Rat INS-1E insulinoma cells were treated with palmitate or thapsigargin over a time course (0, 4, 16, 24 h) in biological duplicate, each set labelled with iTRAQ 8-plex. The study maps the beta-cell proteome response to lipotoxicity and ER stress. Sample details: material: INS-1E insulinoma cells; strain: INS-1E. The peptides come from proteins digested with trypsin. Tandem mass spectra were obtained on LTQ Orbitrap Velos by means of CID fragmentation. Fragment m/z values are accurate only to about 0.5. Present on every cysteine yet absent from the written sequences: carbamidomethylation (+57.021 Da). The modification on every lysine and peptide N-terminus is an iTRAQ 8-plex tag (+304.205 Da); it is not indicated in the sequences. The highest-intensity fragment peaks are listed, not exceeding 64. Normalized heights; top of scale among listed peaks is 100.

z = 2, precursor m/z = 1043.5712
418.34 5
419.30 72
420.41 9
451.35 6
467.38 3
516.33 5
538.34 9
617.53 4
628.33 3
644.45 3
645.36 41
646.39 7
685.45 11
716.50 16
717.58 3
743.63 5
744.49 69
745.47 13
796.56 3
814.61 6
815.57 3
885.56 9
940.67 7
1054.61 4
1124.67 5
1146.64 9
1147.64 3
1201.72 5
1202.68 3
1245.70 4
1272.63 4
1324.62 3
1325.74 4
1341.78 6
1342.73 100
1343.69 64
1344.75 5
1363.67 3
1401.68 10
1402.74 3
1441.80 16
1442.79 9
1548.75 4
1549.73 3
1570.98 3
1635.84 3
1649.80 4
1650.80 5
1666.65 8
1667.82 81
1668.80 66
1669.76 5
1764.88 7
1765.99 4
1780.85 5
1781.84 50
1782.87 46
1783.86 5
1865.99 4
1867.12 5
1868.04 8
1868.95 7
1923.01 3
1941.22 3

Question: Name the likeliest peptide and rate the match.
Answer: NPEVPVNFAEFSK
ID confidence: 0.99

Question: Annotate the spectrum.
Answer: b1 at 419.30; b1 isotope at 420.41; y1 at 451.35; b2 at 516.33; y2 at 538.34; b3-NH3 at 628.33; b3 at 645.36; b3 isotope at 646.39; y3 at 685.45; a4 at 716.50; b4 at 744.49; b4 isotope at 745.47; y4-H2O at 796.56; y4 at 814.61; y4 isotope at 815.57; y5 at 885.56; b6 at 940.67; b7 at 1054.61; y7 at 1146.64; y7 isotope at 1147.64; b8 at 1201.72; b8 isotope at 1202.68; y8 at 1245.70; b9 at 1272.63; y9-NH3 at 1325.74; y9 at 1342.73; y9 isotope at 1343.69; b10 at 1401.68; b10 isotope at 1402.74; y10 at 1441.80; y10 isotope at 1442.79; b11 at 1548.75; b11 isotope at 1549.73; y11 at 1570.98; b12 at 1635.84; y12-NH3 at 1650.80; y12 at 1667.82; y12 isotope at 1668.80

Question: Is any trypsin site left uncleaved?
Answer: There are none.

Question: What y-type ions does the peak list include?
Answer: y1, y2, y3, y4, y5, y7, y8, y9, y10, y11 and y12.

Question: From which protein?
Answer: High mobility group box 3 like 1 (Hmgb3, A0A0G2JVF5, Rattus norvegicus), residues 215 to 227 (other genes whose proteins hold it: 1).